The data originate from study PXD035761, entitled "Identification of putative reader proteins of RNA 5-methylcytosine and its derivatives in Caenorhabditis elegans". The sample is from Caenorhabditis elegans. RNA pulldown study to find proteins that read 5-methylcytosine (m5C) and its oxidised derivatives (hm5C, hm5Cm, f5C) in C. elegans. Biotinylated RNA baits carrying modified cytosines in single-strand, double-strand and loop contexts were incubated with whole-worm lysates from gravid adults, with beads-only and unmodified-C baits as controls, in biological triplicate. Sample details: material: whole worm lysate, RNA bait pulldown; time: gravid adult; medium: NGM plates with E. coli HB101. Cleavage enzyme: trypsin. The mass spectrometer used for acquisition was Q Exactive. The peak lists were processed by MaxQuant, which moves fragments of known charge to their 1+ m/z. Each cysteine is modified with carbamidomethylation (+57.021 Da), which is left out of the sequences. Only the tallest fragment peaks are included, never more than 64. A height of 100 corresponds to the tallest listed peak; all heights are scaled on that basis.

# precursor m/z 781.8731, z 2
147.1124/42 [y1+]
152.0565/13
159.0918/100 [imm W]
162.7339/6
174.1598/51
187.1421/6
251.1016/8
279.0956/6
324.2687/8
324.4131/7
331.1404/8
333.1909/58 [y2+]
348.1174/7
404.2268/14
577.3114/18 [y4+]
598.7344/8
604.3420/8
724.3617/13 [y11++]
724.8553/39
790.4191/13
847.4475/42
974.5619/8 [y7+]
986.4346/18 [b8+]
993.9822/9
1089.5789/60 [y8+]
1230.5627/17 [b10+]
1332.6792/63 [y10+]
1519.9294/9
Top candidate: DN[Deamidated]GWDQLRPFWK (prob. 98%)
Modified residues: deamidation on N2; Molecular formula: C73H99N19O20; Backbone bonds with an ion: 7 of 11; Organism: Caenorhabditis elegans; Neutral mass: 1561.732 Da